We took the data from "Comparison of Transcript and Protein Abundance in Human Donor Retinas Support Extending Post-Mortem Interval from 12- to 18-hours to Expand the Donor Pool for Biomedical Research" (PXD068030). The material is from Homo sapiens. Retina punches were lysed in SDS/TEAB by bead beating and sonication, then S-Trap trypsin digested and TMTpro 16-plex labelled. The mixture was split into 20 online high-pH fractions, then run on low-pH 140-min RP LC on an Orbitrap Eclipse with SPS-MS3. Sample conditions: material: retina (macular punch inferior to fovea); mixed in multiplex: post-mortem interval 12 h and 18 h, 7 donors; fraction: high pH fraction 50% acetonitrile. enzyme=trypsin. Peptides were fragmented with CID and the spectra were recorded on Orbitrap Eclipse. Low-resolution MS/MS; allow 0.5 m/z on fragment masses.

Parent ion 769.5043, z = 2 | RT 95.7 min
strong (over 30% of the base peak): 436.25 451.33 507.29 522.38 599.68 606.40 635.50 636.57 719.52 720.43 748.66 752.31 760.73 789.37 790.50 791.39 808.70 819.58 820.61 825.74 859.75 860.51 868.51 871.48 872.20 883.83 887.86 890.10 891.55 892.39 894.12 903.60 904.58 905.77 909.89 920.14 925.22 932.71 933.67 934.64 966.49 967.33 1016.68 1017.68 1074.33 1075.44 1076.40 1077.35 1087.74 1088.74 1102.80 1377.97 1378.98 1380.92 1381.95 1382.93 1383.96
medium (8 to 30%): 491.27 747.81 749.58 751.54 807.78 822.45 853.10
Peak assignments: 451.33 y(1) | 522.38 y(2) | 635.50 y(3) | 748.66 y(4) | 819.58 y(5) | 932.71 y(6) | 1102.80 y(8) | 436.25 b(1) | 507.29 b(2) | 606.40 b(3) | 719.52 b(4) | 790.50 b(5) | 903.60 b(6) | 1016.68 b(7) | 1087.74 b(8) | 760.73 p-H2O(2+) | 636.57 y(3) 13C | 720.43 b(4) 13C | 749.58 y(4) 13C | 791.39 b(5) 13C | 820.61 y(5) 13C | 904.58 b(6) 13C | 933.67 y(6) 13C | 1017.68 b(7) 13C | 1088.74 b(8) 13C
Shortlist:
* (tmtpro)-MAVLALLAK(tmtpro), 99%
Modified residues: a TMTpro tag on the N-terminus and a TMTpro tag on K9 | Chemical formula: C59[13C]14H130N12[15N]4O16S | Precursor error: +1.2 ppm | Backbone bonds with an ion: 8 of 8 | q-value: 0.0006 | From protein: DNA-dependent protein kinase catalytic subunit (PRKDC, P78527) | Protein positions: 1643-1651 | Protein's organism: Homo sapiens | Measured neutral mass: 1536.994 Da | Order not shown by the fragments: none